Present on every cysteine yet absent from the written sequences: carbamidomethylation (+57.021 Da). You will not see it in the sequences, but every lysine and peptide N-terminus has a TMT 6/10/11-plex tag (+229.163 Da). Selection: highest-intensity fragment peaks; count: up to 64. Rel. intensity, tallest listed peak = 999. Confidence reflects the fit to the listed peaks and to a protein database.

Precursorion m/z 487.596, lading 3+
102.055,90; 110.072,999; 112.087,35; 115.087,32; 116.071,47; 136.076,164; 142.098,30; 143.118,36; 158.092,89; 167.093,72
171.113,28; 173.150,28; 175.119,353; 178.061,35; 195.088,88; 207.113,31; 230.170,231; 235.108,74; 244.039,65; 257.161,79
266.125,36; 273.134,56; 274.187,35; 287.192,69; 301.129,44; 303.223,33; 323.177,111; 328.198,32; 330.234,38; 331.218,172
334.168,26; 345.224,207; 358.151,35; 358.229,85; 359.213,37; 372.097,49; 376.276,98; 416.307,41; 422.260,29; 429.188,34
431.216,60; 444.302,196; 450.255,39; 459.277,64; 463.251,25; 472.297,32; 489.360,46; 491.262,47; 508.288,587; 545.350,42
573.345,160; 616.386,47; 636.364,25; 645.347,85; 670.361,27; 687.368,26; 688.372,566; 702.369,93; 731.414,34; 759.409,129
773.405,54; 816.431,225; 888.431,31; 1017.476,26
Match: TLEDAGHYAVR [99%]
Modifications: only the fixed ones
Theoretical neutral mass: 1459.7622 Da
Cleavages seen: 10 of 10
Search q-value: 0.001
Protein's organism: Mus musculus
Measured neutral mass: 1459.766 Da
Termini: one end was not made by the enzyme
Residues whose order the peaks leave open: none
Interpreted peaks:
102.055,90 [Imm-E]; 110.072,999 [Imm-H]; 112.087,35 [Imm-R-NH3]; 115.087,32 [?]; 116.071,47 [?]; 136.076,164 [Imm-Y]; 142.098,30 [?]; 143.118,36 [internal AV-CO]; 158.092,89 [y1-NH3]; 167.093,72 [internal GH-CO]
171.113,28 [internal AV]; 173.150,28 [?]; 175.119,353 [y1]; 178.061,35 [?]; 195.088,88 [internal GH]; 207.113,31 [internal YA-CO]; 230.170,231 [tag ion]; 235.108,74 [internal YA]; 244.039,65 [?]; 257.161,79 [y2-NH3]
266.125,36 [internal AGH]; 273.134,56 [internal HY-CO]; 274.187,35 [y2]; 287.192,69 [?]; 301.129,44 [internal HY]; 303.223,33 [a1]; 323.177,111 [y5++]; 328.198,32 [y3-NH3]; 330.234,38 [?]; 331.218,172 [b1]
334.168,26 [?]; 345.224,207 [y3]; 358.151,35 [internal GHY]; 358.229,85 [?]; 359.213,37 [?]; 372.097,49 [?]; 376.276,98 [?]; 416.307,41 [a2]; 422.260,29 [?]; 429.188,34 [internal AGHY]
431.216,60 [?]; 444.302,196 [b2]; 450.255,39 [?]; 459.277,64 [?]; 463.251,25 [?]; 472.297,32 [?]; 489.360,46 [?]; 491.262,47 [y4-NH3]; 508.288,587 [y4]; 545.350,42 [a3]
573.345,160 [b3]; 616.386,47 [?]; 636.364,25 [?]; 645.347,85 [y5]; 670.361,27 [b4-H2O]; 687.368,26 [?]; 688.372,566 [b4]; 702.369,93 [y6]; 731.414,34 [a5]; 759.409,129 [b5]
773.405,54 [y7]; 816.431,225 [b6]; 888.431,31 [y8]; 1017.476,26 [y9]

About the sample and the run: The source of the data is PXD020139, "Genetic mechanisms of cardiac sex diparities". This one is from Mus musculus. Sample details: material: heart; mixed conditions: sexes and strains or genotypes in one TMT set; fraction: 3. Protein cleavage by trypsin. Instrument: Q Exactive HF, HCD.